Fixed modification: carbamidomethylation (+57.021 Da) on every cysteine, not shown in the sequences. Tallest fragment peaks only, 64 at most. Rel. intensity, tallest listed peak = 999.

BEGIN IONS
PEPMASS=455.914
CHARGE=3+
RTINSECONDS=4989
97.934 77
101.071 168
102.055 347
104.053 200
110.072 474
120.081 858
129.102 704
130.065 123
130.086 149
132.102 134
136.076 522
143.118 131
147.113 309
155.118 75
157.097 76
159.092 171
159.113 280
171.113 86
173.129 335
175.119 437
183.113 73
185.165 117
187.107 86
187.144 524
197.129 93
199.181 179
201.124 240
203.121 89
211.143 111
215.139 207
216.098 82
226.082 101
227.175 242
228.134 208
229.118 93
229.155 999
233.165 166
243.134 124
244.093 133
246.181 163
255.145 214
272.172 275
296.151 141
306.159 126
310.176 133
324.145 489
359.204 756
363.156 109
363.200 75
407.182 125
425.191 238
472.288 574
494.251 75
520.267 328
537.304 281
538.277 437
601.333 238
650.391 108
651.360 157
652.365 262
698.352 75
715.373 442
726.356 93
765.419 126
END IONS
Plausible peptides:
* HWTIINELSPR 99%
Share of listed intensity explained: 39%; Bonds covered: 9 of 10; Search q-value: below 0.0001; From protein: Uncharacterized protein (NEMVEDRAFT_v1g174172, A7STJ8); Location: 45-55; Protein's organism: Nematostella vectensis; Stretches of unproven order: H1-W2
Peaks accounted for: [(102.055, "imm E"), (110.072, "imm H"), (159.092, "imm W"), (175.119, "y1"), (228.134, "y4-NH3^2"), (255.145, "y2-NH3"), (272.172, "y2"), (296.151, "a2"), (324.145, "b2"), (359.204, "y3"), (407.182, "b3-H2O"), (425.191, "b3"), (472.288, "y4"), (520.267, "b4-H2O"), (538.277, "b4"), (601.333, "y5"), (651.360, "b5"), (698.352, "y6-NH3"), (715.373, "y6")]

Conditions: Source species: Nematostella vectensis. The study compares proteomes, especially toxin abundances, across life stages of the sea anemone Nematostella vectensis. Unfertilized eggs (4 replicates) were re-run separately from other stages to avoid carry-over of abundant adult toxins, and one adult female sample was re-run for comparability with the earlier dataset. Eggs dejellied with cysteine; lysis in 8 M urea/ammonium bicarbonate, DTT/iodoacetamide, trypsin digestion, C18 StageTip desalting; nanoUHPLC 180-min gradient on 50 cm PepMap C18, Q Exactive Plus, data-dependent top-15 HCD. Digestion: trypsin. The fragmentation method was HCD.